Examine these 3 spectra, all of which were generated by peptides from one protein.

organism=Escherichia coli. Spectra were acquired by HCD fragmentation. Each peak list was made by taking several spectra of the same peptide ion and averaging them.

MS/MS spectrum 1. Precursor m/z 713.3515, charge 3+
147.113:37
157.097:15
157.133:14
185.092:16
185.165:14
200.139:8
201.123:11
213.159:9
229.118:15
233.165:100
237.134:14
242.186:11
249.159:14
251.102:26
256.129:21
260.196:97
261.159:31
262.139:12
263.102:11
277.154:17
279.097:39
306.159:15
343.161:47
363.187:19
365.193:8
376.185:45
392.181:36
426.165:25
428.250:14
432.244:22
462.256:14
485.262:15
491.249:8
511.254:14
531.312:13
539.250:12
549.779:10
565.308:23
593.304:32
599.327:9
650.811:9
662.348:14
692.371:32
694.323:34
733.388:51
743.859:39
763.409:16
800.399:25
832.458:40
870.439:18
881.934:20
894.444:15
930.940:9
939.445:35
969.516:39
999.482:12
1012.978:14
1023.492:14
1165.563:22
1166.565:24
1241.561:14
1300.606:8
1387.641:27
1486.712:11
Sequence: IFDYLVSSDVEHRDVTDK - 0.99
Annotation:
147.113:37 <y1>
157.097:15 <n/a>
157.133:14 <n/a>
185.092:16 <n/a>
185.165:14 <internal-LV-CO>
200.139:8 <n/a>
201.123:11 <internal-VT>
213.159:9 <internal-LV>
229.118:15 <internal-VE>
233.165:100 <a2>
237.134:14 <n/a>
242.186:11 <n/a>
249.159:14 <internal-YL-CO>
251.102:26 <internal-DY-CO>
256.129:21 <n/a>
260.196:97 <n/a>
261.159:31 <b2>
262.139:12 <y2>
263.102:11 <internal-FD>
277.154:17 <internal-YL>
279.097:39 <internal-DY>
306.159:15 <n/a>
343.161:47 <n/a>
363.187:19 <y3>
365.193:8 <n/a>
376.185:45 <b3>
392.181:36 <internal-DYL>
426.165:25 <internal-FDY>
428.250:14 <n/a>
432.244:22 <n/a>
462.256:14 <y4>
485.262:15 <n/a>
491.249:8 <internal-DYLV>
511.254:14 <a4>
531.312:13 <n/a>
539.250:12 <b4>
549.779:10 <y9 2+>
565.308:23 <n/a>
593.304:32 <n/a>
599.327:9 <n/a>
650.811:9 <y11 2+>
662.348:14 <n/a>
692.371:32 <n/a>
694.323:34 <y12 2+>
733.388:51 <y6>
743.859:39 <y13 2+>
763.409:16 <n/a>
800.399:25 <y14 2+>
832.458:40 <n/a>
870.439:18 <y7>
881.934:20 <y15 2+>
894.444:15 <n/a>
930.940:9 <y16-NH3 2+>
939.445:35 <y16 2+>
969.516:39 <n/a>
999.482:12 <y8>
1012.978:14 <y17 2+>
1023.492:14 <n/a>
1165.563:22 <n/a>
1166.565:24 <n/a>
1241.561:14 <n/a>
1300.606:8 <y11>
1387.641:27 <y12>
1486.712:11 <y13>

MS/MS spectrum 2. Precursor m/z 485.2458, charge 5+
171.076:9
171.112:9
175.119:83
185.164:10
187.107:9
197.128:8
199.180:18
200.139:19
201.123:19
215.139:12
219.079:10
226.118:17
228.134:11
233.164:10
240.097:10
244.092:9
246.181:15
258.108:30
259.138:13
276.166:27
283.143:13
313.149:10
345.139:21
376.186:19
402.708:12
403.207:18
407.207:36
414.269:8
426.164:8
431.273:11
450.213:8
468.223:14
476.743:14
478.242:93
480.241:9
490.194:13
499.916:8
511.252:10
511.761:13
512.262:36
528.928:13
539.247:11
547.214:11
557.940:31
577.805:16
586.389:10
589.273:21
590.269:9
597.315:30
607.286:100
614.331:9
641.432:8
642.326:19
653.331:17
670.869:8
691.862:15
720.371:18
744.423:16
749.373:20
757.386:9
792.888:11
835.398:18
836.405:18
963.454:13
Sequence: IFDYLVSSDVEHRDVTDKQR - 0.99
Annotation:
171.076:9 <n/a>
171.112:9 <n/a>
175.119:83 <y1>
185.164:10 <n/a>
187.107:9 <n/a>
197.128:8 <n/a>
199.180:18 <n/a>
200.139:19 <n/a>
201.123:19 <n/a>
215.139:12 <n/a>
219.079:10 <n/a>
226.118:17 <n/a>
228.134:11 <n/a>
233.164:10 <a2>
240.097:10 <n/a>
244.092:9 <n/a>
246.181:15 <n/a>
258.108:30 <n/a>
259.138:13 <n/a>
276.166:27 <n/a>
283.143:13 <n/a>
313.149:10 <n/a>
345.139:21 <n/a>
376.186:19 <b3>
402.708:12 <n/a>
403.207:18 <n/a>
407.207:36 <n/a>
414.269:8 <n/a>
426.164:8 <internal-FDY>
431.273:11 <y3>
450.213:8 <n/a>
468.223:14 <n/a>
476.743:14 <n/a>
478.242:93 <n/a>
480.241:9 <n/a>
490.194:13 <n/a>
499.916:8 <y12 3+>
511.252:10 <a4>
511.761:13 <n/a>
512.262:36 <n/a>
528.928:13 <y13 3+>
539.247:11 <b4>
547.214:11 <n/a>
557.940:31 <y14 3+>
577.805:16 <y9 2+>
586.389:10 <n/a>
589.273:21 <n/a>
590.269:9 <n/a>
597.315:30 <n/a>
607.286:100 <n/a>
614.331:9 <n/a>
641.432:8 <n/a>
642.326:19 <y10 2+>
653.331:17 <n/a>
670.869:8 <n/a>
691.862:15 <y11 2+>
720.371:18 <n/a>
744.423:16 <n/a>
749.373:20 <y12 2+>
757.386:9 <n/a>
792.888:11 <y13 2+>
835.398:18 <n/a>
836.405:18 <y14 2+>
963.454:13 <n/a>

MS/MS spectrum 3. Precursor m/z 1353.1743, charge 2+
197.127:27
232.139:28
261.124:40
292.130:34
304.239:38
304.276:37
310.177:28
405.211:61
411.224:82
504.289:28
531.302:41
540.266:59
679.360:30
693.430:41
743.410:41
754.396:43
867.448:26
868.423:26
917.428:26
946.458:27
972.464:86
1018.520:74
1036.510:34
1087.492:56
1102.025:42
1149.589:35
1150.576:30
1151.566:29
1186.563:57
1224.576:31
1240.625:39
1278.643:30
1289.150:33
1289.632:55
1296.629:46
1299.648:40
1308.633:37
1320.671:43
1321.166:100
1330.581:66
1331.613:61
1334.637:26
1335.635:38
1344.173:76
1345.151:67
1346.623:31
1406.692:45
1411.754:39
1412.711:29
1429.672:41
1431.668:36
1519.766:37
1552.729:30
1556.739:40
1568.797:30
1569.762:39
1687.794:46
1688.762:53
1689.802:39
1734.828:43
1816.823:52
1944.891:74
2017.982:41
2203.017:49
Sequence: IGYAVGSIKEMQEIVDSMTIETYK - 0.99
Annotation:
197.127:27 <n/a>
232.139:28 <n/a>
261.124:40 <n/a>
292.130:34 <internal-GYA>
304.239:38 <n/a>
304.276:37 <n/a>
310.177:28 <y2>
405.211:61 <b4>
411.224:82 <y3>
504.289:28 <b5>
531.302:41 <n/a>
540.266:59 <y4>
679.360:30 <n/a>
693.430:41 <n/a>
743.410:41 <b8-H2O>
754.396:43 <y6>
867.448:26 <b16 2+>
868.423:26 <y7-NH3>
917.428:26 <n/a>
946.458:27 <n/a>
972.464:86 <y8>
1018.520:74 <n/a>
1036.510:34 <n/a>
1087.492:56 <y9>
1102.025:42 <n/a>
1149.589:35 <b11>
1150.576:30 <b11 isotope>
1151.566:29 <b11 2nd isotope>
1186.563:57 <y10>
1224.576:31 <n/a>
1240.625:39 <n/a>
1278.643:30 <n/a>
1289.150:33 <n/a>
1289.632:55 <n/a>
1296.629:46 <y23 2+>
1299.648:40 <y11>
1308.633:37 <n/a>
1320.671:43 <n/a>
1321.166:100 <n/a>
1330.581:66 <n/a>
1331.613:61 <n/a>
1334.637:26 <n/a>
1335.635:38 <n/a>
1344.173:76 <prec-H2O 2+>
1345.151:67 <n/a>
1346.623:31 <n/a>
1406.692:45 <b13>
1411.754:39 <n/a>
1412.711:29 <n/a>
1429.672:41 <n/a>
1431.668:36 <n/a>
1519.766:37 <b14>
1552.729:30 <n/a>
1556.739:40 <y13>
1568.797:30 <n/a>
1569.762:39 <n/a>
1687.794:46 <y14>
1688.762:53 <n/a>
1689.802:39 <n/a>
1734.828:43 <n/a>
1816.823:52 <y15>
1944.891:74 <y16>
2017.982:41 <n/a>
2203.017:49 <n/a>

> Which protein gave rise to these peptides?
Beta-1,6-galactofuranosyltransferase WbbI (wbbI, P37749).

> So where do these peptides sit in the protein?
IFDYLVSSDVEHRDVTDK (143-160), IFDYLVSSDVEHRDVTDKQR (143-162), IGYAVGSIKEMQEIVDSMTIETYK (274-297).

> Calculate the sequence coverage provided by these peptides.
Covered residues: 44/330 (13%).